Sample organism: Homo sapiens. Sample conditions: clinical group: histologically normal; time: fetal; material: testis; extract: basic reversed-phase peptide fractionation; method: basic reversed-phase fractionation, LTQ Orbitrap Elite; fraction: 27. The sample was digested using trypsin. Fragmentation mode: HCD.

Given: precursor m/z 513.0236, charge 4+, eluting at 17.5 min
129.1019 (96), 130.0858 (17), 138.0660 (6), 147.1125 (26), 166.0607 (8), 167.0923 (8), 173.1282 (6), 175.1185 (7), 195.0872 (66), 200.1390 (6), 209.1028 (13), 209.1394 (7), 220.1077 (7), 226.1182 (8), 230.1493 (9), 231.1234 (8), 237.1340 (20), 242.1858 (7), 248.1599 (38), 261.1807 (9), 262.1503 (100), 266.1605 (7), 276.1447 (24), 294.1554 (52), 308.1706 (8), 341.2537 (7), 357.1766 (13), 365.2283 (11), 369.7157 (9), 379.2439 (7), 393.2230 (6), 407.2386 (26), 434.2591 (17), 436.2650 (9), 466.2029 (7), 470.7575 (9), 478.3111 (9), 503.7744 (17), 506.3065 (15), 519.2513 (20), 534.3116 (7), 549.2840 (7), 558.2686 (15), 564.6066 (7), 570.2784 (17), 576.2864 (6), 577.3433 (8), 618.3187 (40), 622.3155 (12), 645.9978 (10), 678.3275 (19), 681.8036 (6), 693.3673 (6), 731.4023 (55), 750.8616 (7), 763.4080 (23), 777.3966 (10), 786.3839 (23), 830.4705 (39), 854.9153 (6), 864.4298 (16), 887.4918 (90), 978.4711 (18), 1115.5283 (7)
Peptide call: IKVHAAADKHNSVEDSVTK
Confidence in the match: secure, 99%
Modified residues: none; Formula: C87H145N27O30; Calculated monoisotopic mass: 2048.0651 Da; Intensity explained: 35%; Backbone bonds with an ion: 15 of 18; Source protein: Cyclin-T1 (CCNT1, O60563); Position in protein: 484-502; Organism: Homo sapiens; Measured neutral mass: 2048.065 Da
Annotation: 129.10 [y1-H2O], 248.16 [y2], 147.11 [y1], 786.38 [y15++], 678.33 [y6], 978.47 [y9], 434.26 [y4], 570.28 [y16+++], 130.09 [y1-NH3], 864.43 [y8], 558.27 [y10++], 622.32 [y11++], 365.23 [int. KVH], 777.40 [y7], 646.00 [y18+++], 230.15 [y2-H2O], 436.27 [int. KVHA], 478.31 [b4], 308.17 [int. VHA], 549.28 [y5], 750.86 [y14++], 341.25 [b3], 242.19 [b2], 1115.53 [y10], 854.92 [y16++]